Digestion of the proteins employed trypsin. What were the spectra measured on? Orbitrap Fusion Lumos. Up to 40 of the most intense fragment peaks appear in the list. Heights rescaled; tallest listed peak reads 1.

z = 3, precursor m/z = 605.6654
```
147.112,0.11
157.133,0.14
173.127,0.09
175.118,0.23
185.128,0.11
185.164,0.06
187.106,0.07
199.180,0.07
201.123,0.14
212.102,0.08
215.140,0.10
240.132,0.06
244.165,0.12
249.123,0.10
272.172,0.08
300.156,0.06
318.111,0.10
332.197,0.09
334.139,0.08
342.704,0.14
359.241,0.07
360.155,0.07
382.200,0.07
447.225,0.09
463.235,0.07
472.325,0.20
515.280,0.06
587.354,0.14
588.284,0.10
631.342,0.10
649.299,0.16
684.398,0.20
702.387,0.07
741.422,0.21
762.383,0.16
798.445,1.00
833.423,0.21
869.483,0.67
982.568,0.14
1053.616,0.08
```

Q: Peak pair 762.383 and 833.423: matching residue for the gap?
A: The two peaks differ by 71.040; this matches alanine (A), residue mass 71.037.

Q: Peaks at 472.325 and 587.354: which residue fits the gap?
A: The peaks are 115.029 apart, matching aspartate (D) with residue mass 115.027.

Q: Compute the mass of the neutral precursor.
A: Taking the proton mass 1.00728 off the m/z and then multiplying by 3 gives 1813.974 Da.

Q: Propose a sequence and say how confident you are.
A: MADAFLLAIAGGPDLLAR
Assignment confidence: secure

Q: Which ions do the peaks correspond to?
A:
157.133 → int. LA-CO
175.118 → y1
185.128 → int. LA
212.102 → int. GGP
318.111 → b3
332.197 → int. AFL
334.139 → int. DAF
342.704 → y6++
359.241 → y3
447.225 → int. DAFL
472.325 → y4
587.354 → y5
649.299 → b6
684.398 → y6
741.422 → y7
762.383 → b7
798.445 → y8
833.423 → b8
869.483 → y9
982.568 → y10
1053.616 → y11

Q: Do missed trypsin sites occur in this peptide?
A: No missed sites.

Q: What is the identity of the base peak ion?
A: m/z 798.445 is labelled y8, which refers to the last 8 residues (GGPDLLAR), charge 1+.

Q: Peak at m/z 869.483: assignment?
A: Peak m/z 869.483 -> y9: the last 9 residues (AGGPDLLAR), charge 1+.